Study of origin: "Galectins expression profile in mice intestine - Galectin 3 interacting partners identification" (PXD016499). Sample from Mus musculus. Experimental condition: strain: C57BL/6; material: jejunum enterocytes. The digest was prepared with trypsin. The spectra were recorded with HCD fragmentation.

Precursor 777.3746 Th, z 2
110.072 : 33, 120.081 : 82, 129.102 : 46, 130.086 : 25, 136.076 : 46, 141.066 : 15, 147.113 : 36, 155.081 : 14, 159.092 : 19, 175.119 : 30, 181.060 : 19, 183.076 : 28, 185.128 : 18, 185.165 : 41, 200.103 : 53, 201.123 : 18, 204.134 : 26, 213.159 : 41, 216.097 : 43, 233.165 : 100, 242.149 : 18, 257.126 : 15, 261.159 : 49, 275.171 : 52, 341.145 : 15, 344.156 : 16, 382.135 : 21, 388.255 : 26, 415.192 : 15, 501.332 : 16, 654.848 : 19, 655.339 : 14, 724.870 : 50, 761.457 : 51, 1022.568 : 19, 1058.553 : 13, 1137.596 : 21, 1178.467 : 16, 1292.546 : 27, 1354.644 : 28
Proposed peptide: AQGC(cam)DGGFPYLIAGK, 99%
Modified residues: carbamidomethylation on C4
Chemical formula: C69H104N18O21S
Monoisotopic mass: 1552.7344 Da
Mass error: +0.2 ppm
Explained intensity: 48%
Bond coverage: 9 of 14
Protein match: Dipeptidyl peptidase 1 (Ctsc, P97821)
Specificity: one end was not made by the enzyme
Order not shown by the fragments: A1-Q2, G6-F8, P9-L11
Marked peaks:
120.081	imm F
129.102	y1-H2O+
130.086	y1-NH3+
136.076	imm Y
147.113	y1+
183.076	b2-NH3+
185.128	internal IA
200.103	b2+
204.134	y2+
242.149	internal IAG
257.126	b3+
275.171	y3+
388.255	y4+
761.457	y7+
1022.568	y10+
1137.596	y11+
1354.644	y13+